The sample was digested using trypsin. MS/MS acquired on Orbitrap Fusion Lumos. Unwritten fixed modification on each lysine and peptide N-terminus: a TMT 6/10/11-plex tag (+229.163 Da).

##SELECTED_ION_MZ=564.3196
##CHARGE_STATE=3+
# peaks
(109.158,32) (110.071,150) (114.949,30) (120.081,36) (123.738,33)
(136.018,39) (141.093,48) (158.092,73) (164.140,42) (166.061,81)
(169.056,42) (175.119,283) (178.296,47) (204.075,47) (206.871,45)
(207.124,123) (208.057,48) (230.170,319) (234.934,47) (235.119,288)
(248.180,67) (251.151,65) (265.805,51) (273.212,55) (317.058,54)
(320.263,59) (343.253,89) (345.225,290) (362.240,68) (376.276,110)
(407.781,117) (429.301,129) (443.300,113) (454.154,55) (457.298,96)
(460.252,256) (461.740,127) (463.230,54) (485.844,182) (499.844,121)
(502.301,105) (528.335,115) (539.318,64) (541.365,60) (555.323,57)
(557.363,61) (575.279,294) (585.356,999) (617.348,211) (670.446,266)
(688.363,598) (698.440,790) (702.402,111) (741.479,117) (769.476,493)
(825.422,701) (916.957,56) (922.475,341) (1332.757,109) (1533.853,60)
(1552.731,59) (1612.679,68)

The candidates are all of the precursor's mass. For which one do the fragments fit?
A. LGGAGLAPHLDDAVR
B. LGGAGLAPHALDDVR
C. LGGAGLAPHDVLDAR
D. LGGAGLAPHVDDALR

Candidate A. Tally of matched b and y ions: 15 for A, 12 for B, 12 for C and 12 for D.

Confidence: 99%
Peaks accounted for:
b5: 585.356
b6: 698.440
y7: 825.422
y6: 688.363
b7: 769.476
y8: 922.475
cleaved tag: 230.170
y5: 575.279
y3: 345.225
internal PH: 235.119
y1: 175.119
a6: 670.446
y4: 460.252
imm H: 110.071
a3: 429.301
y8^2+: 461.740
internal PH-CO: 207.124
a7: 741.479
b4: 528.335
b9^2+: 502.301
b3: 457.298
b1: 343.253
y1-NH3: 158.092
internal HL: 251.151
a5: 557.363
internal PHLD: 463.230